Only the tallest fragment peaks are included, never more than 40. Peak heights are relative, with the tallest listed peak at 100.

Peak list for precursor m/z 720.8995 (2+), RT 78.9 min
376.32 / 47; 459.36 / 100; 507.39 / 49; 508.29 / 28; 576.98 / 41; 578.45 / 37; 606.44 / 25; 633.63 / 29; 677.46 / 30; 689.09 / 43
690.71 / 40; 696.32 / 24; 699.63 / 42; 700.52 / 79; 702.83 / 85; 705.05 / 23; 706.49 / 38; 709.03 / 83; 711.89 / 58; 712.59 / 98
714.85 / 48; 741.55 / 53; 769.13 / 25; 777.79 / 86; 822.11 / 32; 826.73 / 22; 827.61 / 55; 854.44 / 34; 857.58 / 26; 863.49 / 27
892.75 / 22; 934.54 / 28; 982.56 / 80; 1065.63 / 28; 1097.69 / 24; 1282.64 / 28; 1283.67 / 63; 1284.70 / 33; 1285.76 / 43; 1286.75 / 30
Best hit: (+229.16)-NDQIYAMK(+229.16) (high)
Precursor mass error: -0.3 ppm | Share of listed intensity explained: 36% | Cleavages seen: 7 of 7 | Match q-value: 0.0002 | Protein's organism: Homo sapiens | Observed mass: 1439.784 Da | Residues the ladder does not order: none
Peak labels: 376.32 (y1+) | 459.36 (b2+) | 507.39 (y2+) | 578.45 (y3+) | 700.52 (b4+) | 711.89 (parent-H2O++) | 741.55 (y4+) | 854.44 (y5+) | 863.49 (b5+) | 934.54 (b6+) | 982.56 (y6+) | 1065.63 (b7+) | 1097.69 (y7+)

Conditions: Origin (species): Homo sapiens. The protease used was trypsin. The instrument in this experiment was Orbitrap Fusion Lumos; ions were fragmented by CID. Fragment masses are of low resolution, good to about 0.5 m/z.